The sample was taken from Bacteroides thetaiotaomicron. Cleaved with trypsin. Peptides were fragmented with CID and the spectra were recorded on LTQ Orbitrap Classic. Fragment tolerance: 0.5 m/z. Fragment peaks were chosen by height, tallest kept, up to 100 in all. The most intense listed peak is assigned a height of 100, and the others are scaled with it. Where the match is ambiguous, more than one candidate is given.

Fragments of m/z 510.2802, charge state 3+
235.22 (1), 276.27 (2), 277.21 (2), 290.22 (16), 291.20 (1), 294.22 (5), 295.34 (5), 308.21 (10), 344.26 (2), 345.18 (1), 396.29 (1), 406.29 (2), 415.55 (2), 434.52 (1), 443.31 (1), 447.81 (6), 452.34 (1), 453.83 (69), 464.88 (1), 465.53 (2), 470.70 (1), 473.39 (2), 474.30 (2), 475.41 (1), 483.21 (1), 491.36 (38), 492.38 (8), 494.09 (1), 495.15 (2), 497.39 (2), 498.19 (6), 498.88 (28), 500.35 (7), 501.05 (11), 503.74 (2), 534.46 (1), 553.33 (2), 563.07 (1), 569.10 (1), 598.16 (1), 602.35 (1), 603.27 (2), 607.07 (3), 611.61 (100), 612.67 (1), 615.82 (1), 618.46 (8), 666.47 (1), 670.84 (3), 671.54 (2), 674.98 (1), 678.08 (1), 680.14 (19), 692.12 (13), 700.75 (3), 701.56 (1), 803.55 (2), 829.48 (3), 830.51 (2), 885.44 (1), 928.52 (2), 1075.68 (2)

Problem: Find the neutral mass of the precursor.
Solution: M = (m/z − 1.00728) × 3 = 1527.819 Da.

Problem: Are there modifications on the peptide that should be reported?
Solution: None.

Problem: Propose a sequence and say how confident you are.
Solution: GLHPESYRPVVFK
Chance of being right: 99%

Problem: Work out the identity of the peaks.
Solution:
m/z 290.22: b3-18
m/z 294.22: y2
m/z 295.34: y5^2
m/z 308.21: b3
m/z 453.83: y11^3
m/z 491.36: y12^3
m/z 498.19: y8^2
m/z 611.61: y10^2
m/z 618.46: b11^2
m/z 670.84: y11-18^2
m/z 680.14: y11^2
m/z 692.12: b12^2

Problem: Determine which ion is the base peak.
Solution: That peak, m/z 611.61, is y10^2: the last 10 residues (PESYRPVVFK), charge 2+.

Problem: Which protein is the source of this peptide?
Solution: Large ribosomal subunit protein bL31B (rpmE2, Q8A733), residues 4 to 16.

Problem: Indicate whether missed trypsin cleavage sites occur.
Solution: It has none.

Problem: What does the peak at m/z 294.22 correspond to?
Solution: Assignment for m/z 294.22: y2, i.e. the last 2 residues (FK), charge 1+.